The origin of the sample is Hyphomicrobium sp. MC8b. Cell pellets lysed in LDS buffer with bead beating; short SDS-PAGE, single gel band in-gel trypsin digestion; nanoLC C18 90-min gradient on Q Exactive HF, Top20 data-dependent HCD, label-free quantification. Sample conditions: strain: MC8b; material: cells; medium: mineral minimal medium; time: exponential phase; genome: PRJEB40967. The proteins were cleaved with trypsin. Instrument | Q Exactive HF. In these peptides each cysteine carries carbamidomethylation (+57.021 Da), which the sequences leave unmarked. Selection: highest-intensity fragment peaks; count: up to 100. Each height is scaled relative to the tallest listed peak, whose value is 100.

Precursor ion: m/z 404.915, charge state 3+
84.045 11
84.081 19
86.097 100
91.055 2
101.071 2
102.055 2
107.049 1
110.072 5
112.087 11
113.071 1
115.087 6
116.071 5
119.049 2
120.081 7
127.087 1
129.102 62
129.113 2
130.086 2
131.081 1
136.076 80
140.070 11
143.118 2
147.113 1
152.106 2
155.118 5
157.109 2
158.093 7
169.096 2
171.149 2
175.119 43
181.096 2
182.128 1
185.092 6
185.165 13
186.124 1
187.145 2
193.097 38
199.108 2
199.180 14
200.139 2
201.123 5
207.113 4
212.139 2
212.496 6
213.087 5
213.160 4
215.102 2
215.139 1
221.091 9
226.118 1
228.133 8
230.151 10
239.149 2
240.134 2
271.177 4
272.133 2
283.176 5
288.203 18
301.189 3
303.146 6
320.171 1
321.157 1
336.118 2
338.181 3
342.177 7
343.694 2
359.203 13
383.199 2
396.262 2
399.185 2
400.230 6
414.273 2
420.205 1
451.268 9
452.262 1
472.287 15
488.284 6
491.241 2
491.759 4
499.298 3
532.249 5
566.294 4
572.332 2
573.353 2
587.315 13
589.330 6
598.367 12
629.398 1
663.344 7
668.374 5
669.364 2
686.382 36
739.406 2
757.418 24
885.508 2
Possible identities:
- ILTKAPTAELR, probability 99%
Modified residues: none; Molecular formula: C54H97N15O16; Explained intensity: 42%; Backbone bonds with an ion: 7 of 10; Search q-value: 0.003
Matched peaks:
mz,ion
175.119,y1
288.203,y2
488.284,y4
589.330,y5
686.382,y6
343.694,y6++
757.418,y7
885.508,y8
157.109,y1-H2O
158.093,y1-NH3
271.177,y2-NH3
668.374,y6-H2O
739.406,y7-H2O
199.180,a2
283.176,internal TKA-H2O
301.189,internal TKA
399.185,internal PTAE
414.273,internal LTKA
84.045,immonium E-H2O
84.081,immonium K-NH3
86.097,immonium L/I
102.055,immonium E
112.087,immonium R-NH3
129.113,immonium R
Apparently also in the isolation window: GYDLPSR (2+), giving b2 221.091, b3 336.118, y3 359.203, y4 472.287, y5 587.315